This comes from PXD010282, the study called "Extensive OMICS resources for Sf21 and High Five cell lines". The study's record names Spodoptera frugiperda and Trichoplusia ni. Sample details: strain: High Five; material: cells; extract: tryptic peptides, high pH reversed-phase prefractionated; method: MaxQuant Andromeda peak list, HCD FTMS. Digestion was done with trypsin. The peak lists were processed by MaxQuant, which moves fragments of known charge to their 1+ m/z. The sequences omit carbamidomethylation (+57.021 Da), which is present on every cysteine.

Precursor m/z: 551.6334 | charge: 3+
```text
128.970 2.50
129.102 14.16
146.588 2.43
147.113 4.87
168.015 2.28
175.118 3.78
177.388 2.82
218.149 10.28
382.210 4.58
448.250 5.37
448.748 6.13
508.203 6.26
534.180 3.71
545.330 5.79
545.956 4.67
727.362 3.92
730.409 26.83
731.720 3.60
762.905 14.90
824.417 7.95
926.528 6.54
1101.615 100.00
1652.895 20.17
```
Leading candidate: KPEEKDPVNAVVEAK - very high
PTMs: none
Chemical formula: C72H121N19O25
Mass error: +0.2 ppm
Matched intensity: 47%
Backbone bonds with an ion: 7 of 14
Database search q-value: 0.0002
From protein: CCR4-NOT transcription complex subunit 11 (LOC113502199, A0A7E5WFH6)
Protein positions: 283-297
Taxon: Trichoplusia ni
Observed mass: 1651.878 Da
Order not shown by the fragments: P2-D6, N9-A10, V11-E13
Fragment ions: 129.102 (y1-18), 147.113 (y1), 218.149 (y2), 382.210 (internal PVNA), 545.330 (y5), 545.956 (prec-17^3), 727.362 (b6), 730.409 (y7), 762.905 (y14^2), 824.417 (b7), 926.528 (y9), 1652.895 (prec)